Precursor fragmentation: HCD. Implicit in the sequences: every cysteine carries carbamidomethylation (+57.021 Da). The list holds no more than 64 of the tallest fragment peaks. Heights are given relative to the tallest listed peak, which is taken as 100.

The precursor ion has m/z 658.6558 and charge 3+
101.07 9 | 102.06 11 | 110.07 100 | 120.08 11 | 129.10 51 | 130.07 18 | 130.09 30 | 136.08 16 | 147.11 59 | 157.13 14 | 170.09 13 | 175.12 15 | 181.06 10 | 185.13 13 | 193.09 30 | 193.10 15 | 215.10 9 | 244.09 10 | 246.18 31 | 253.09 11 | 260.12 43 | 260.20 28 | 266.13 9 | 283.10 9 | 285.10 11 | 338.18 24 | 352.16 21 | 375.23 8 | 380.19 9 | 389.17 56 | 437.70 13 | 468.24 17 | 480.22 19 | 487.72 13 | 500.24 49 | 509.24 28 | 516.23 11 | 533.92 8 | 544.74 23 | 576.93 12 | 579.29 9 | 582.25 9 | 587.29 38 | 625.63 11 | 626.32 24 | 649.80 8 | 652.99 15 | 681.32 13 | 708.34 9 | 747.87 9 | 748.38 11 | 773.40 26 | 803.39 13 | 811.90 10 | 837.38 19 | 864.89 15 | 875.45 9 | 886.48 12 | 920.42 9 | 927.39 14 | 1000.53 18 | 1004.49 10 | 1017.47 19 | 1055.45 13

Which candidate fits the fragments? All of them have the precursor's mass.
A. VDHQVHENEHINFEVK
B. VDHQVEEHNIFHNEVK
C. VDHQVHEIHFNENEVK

B, that is, VDHQVEEHNIFHNEVK.

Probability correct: 99%
Assignments:
* 147.11 = y1
* 246.18 = y2
* 375.23 = y3
* 773.40 = y6
* 886.48 = y7
* 1000.53 = y8
* 747.87 = y12^2
* 811.90 = y13^2
* 587.29 = y14^3
* 625.63 = y15^3
* 215.10 = b2
* 352.16 = b3
* 480.22 = b4
* 579.29 = b5
* 708.34 = b6
* 837.38 = b7
* 487.72 = b8^2
* 544.74 = b9^2
* 864.89 = b14^2
* 129.10 = y1-18
* 130.09 = y1-17
* 803.39 = y13-17^2
* 652.99 = precursor-17^3
* 244.09 = internal NE
* 253.09 = internal DH
* 266.13 = internal HQ
* 101.07 = immonium Q
* 102.06 = immonium E
* 110.07 = immonium H
* 120.08 = immonium F
* 748.38 = y12^2 M+1